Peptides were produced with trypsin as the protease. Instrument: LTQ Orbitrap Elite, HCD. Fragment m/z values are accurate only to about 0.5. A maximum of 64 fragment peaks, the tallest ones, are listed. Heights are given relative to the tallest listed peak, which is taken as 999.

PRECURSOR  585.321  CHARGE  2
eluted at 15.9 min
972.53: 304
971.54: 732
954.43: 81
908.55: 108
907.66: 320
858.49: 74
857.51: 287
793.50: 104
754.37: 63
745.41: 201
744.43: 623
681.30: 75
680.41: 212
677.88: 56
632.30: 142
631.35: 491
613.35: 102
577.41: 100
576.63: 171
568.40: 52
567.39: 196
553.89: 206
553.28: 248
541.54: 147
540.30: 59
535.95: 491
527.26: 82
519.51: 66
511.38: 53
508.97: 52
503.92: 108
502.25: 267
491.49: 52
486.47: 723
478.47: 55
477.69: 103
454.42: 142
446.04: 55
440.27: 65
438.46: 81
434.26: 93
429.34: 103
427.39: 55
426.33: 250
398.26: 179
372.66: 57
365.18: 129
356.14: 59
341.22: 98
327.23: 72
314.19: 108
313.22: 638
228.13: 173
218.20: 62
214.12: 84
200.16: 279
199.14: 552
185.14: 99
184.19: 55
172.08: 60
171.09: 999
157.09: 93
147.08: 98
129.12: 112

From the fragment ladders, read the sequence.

Precursor (2+) at m/z 585.321: neutral mass 1168.627 Da.

y ions, from the C-terminus, starting at water plus a proton (19.018):
y1 147.08: +128.06 = K/Q
y2 218.20: +71.12 = A
y3 365.18: +146.98 = a mass that would fit F, or M(+15.99)
y4 502.25: +137.07 = H
y5 631.35: +129.10 = E
y6 744.43: +113.08 = L/I
y7 857.51: +113.08 = L/I
y8 971.54: +114.03 = N
Last y ion to MH+: 198.09 = a gap that fits P + T, or V + V (order open)

For the b series, read from the N-terminus and start from a proton (1.007):
b2 199.14: +198.13 = a gap that fits P + T, or V + V (order open)
b3 313.22: +114.08 = N
b4 426.33: +113.11 = L/I

Putting the steps together: [gap 198.13]NLLEH[gap 146.98]A(K/Q). This is not a full sequence. L stands for leucine or isoleucine, which have the same mass.

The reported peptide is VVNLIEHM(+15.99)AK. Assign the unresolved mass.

198.13: VV, 198.137 by calculation
146.98: M(+15.99), 147.035 by calculation
Whole peptide: calculated 1168.627 Da, measured 1168.627.

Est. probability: 0.99
Peaks accounted for: a2 = 171.09 | y8 = 971.54 | y8^2+ = 486.47 | b3 = 313.22 | y6 = 744.43 | b2 = 199.14 | y5 = 631.35 | y9^2+ = 535.95 | y8 isotope = 972.53 | y7 = 857.51 | y4 = 502.25 | b4 = 426.33 | y6 isotope = 745.41 | a4 = 398.26 | parent-H2O^2+ = 576.63 | y5 isotope = 632.30 | y3 = 365.18 | y1-H2O = 129.12 | y7^2+ = 429.34 | y5-H2O = 613.35 | y1 = 147.08 | y7 isotope = 858.49 | y2 = 218.20 | y6^2+ = 372.66 | b4 isotope = 427.39 | a5 = 511.38